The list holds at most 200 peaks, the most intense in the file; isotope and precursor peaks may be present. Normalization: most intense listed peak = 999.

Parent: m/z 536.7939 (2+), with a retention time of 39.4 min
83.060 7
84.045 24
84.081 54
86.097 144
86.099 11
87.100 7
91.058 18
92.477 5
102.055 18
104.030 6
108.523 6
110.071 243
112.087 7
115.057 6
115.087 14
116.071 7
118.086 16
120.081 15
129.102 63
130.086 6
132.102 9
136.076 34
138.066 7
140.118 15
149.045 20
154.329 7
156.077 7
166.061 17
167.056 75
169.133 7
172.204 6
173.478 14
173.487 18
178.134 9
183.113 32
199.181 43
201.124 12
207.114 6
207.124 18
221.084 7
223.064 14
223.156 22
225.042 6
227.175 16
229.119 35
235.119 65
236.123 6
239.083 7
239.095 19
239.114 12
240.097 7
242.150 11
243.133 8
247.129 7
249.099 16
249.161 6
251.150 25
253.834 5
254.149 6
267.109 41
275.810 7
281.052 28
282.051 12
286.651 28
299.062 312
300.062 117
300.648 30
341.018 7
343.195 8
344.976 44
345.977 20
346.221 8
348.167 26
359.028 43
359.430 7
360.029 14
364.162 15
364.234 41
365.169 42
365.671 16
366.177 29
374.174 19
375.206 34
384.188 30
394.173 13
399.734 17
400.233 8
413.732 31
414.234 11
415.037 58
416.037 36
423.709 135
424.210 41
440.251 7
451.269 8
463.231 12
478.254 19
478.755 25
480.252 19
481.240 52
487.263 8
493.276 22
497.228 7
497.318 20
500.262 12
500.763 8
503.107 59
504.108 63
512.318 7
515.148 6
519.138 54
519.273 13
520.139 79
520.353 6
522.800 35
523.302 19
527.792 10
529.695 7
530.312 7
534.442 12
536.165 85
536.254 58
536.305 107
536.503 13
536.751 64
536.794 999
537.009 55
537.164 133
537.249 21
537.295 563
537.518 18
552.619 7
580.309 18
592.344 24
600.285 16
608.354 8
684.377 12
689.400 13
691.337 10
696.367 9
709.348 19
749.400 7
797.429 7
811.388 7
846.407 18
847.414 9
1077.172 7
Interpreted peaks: 84.045: Imm-E-H2O | 86.097: Imm-L/I | 87.100: Imm-L/I 13C | 102.055: Imm-E | 110.071: Imm-H | 118.086: y(1) | 199.181: a(2) | 227.175: b(2) | 229.119: y(2)-H2O | 247.129: y(2) | 346.221: b(3)-H2O | 364.162: int. PHE | 364.234: b(3) | 366.177: y(3)-H2O | 384.188: y(3) | 413.732: b(7)^2 | 414.234: b(7)^2 13C | 423.709: y(7)^2 | 424.210: y(7)^2 13C | 463.231: y(4)-H2O | 478.254: b(8)^2 | 480.252: y(8)^2 | 481.240: y(4) | 493.276: b(4) | 527.792: p-H2O^2 | 536.794: p^2 | 580.309: y(5) | 592.344: b(5) | 689.400: b(6) | 691.337: y(6)-H2O | 709.348: y(6) | 846.407: y(7) | 847.414: y(7) 13C
What it could be:
1) LLHEVPHEV, secure
Molecular formula: C49H77N13O14
Monoisotopic mass: 1071.5713 Da
Precursor mass error: +1.8 ppm
Matched intensity: 38%
Bond coverage: 8 of 8
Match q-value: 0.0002
Protein: Zinc transporter SLC39A7 (SLC39A7, Q92504)
Position in protein: 356-364
Protein's organism: Homo sapiens
Precursor neutral mass: 1071.573 Da
Order not shown by the fragments: none

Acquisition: Sample organism: Homo sapiens. The sample: run type: fraction series; strain: SK-N-MC expressing HLA-A*02:01; material: cells; health: Ewing sarcoma; treatment: interferon gamma; dose: 100 IU/mL; time: 24 h; extract: HLA class I peptides (bb7.2 immunoprecipitation); fraction: 5. Take into account that no protease digestion was applied to these peptides. MS/MS on Orbitrap Fusion, fragmentation by HCD.